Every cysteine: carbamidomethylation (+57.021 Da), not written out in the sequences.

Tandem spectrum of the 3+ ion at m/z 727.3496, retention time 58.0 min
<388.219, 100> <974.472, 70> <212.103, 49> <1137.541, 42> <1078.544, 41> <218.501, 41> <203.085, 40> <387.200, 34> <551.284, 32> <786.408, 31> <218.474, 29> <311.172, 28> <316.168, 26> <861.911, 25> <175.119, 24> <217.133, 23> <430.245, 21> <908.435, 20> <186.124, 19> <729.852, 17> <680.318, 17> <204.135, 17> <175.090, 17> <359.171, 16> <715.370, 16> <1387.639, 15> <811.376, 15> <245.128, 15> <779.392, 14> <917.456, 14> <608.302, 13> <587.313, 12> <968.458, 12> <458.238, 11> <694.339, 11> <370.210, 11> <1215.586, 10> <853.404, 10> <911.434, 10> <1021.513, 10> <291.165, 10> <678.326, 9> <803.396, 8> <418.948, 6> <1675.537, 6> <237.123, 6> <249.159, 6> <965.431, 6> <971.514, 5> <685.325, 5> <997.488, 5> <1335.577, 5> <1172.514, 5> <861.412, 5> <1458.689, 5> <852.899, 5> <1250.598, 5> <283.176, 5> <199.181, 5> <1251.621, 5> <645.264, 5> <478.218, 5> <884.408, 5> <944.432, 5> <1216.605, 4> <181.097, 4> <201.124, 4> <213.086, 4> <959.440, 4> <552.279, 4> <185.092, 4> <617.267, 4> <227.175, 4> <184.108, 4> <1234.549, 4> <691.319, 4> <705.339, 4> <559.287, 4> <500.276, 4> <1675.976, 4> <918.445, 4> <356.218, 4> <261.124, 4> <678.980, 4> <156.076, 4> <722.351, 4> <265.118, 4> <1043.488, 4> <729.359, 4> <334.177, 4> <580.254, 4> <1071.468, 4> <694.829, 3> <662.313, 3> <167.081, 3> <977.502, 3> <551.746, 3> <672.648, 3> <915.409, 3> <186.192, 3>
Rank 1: FPNVTYAGN[Deamidated]HGLEVEYPSGK
Probability correct: 0.95
Formula: C99H142N24O32
Precursor error: +2.2 ppm
Cleavages seen: 17 of 19
Protein: Trehalose 6-phosphate phosphatase (Tppl, Q9VM18)
Location: 87-106
Protein's organism: Drosophila melanogaster
Measured neutral mass: 2179.027 Da
Order not fixed by the main ion series: G8-N9, G19-K20
Labelled peaks:
167.081 internal-PS-H2O
184.108 internal-PN-CO
185.092 internal-PS
186.124 y2-H2O
201.124 internal-VT
204.135 y2
212.103 internal-PN
217.133 a2
237.123 internal-TY-CO
245.128 b2
261.124 internal-YP
265.118 internal-TY
291.165 y3
311.172 internal-PNV
359.171 b3
370.210 y4-H2O
388.219 y4
430.245 a4
458.238 b4
551.284 y5
551.746 b10++
559.287 b5
580.254 b11++
608.302 y11++
662.313 y6-H2O
678.326 y19+++
680.318 y6
685.325 y13-H2O++
694.339 y13++
722.351 b6
729.852 y14++
779.392 y7
811.376 y15++
852.899 y16-H2O++
853.404 y16-NH3++
861.911 y16++
908.435 y8
911.434 y17++
959.440 y18-H2O++
965.431 b9
968.458 y18++
1021.513 y9
1078.544 y10
1215.586 y11
1387.639 y13
1458.689 y14

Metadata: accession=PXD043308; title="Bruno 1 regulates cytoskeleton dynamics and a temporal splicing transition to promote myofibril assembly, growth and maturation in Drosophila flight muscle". The sample was taken from Drosophila melanogaster. The study examines how the CELF family RNA-binding protein Bruno 1 (Bru1) controls myofibril assembly, growth and maturation and a developmental splicing transition in Drosophila indirect flight muscle. Whole-proteome label-free mass spectrometry compared control (w1118) and bru1 mutant (bru1M2) flight muscle at 72 h after puparium formation and in 1-day adults, with 4 biological replicates per genotype, alongside mRNA-Seq. The sample: material: flight muscle. Protease used: trypsin. MS/MS on Q Exactive HF, fragmentation by HCD.